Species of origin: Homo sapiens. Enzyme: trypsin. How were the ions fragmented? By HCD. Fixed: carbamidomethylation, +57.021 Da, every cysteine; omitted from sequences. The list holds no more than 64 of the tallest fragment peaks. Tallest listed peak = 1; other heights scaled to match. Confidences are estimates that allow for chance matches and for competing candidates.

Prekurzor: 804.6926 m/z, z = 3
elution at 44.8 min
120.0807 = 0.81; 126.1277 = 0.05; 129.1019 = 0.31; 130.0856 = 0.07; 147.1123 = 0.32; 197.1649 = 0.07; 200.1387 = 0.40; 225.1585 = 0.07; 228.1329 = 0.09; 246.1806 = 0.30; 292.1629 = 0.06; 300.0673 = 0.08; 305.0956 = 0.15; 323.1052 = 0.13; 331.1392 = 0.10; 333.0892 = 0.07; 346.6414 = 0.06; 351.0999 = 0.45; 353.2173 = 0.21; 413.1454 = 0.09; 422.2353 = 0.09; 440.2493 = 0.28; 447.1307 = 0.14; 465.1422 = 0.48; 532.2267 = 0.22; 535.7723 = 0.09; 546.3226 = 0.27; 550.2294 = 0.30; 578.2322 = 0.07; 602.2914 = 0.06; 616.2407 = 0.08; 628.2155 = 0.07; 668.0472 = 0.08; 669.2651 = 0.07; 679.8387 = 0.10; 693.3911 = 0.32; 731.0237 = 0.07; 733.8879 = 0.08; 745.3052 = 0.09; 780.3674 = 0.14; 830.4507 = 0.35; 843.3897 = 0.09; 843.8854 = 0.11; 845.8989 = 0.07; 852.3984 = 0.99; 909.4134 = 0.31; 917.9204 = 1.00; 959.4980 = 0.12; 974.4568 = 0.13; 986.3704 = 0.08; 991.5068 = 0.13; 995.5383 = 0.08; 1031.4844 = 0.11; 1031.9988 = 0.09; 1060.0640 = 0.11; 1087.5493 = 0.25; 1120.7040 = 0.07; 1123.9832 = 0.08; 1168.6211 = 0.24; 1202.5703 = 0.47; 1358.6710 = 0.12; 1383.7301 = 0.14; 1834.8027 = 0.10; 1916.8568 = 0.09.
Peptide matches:
1. [Carbamyl]-FCNIMGSSNGVDQEHFSNVVK 99%
Mods: carbamylation on the N-terminus; Chemical formula: C101H154N30O35S2; Mass error: -3.1 ppm; Explained intensity: 60%; Source protein: Tropomodulin-3 (TMOD3, Q9NYL9); Residues: 149-169; Organism: Homo sapiens
Peak identities:
- imm F, 120.0807
- y1-H2O, 129.1019
- y1-NH3, 130.0856
- y1, 147.1123
- NI-CO internal, 200.1387
- NI internal, 228.1329
- y2, 246.1806
- y9-NH3++, 535.7723
- y5, 546.3226
- b4, 578.2322
- y12++, 679.8387
- y6, 693.3911
- y14++, 780.3674
- y7, 830.4507
- y16-H2O++, 843.3897
- y16-NH3++, 843.8854
- y16++, 852.3984
- y17-NH3++, 909.4134
- y17++, 917.9204
- y8, 959.4980
- y18++, 974.4568
- y19++, 1031.4844
- y9, 1087.5493
- y10, 1202.5703
- y12, 1358.6710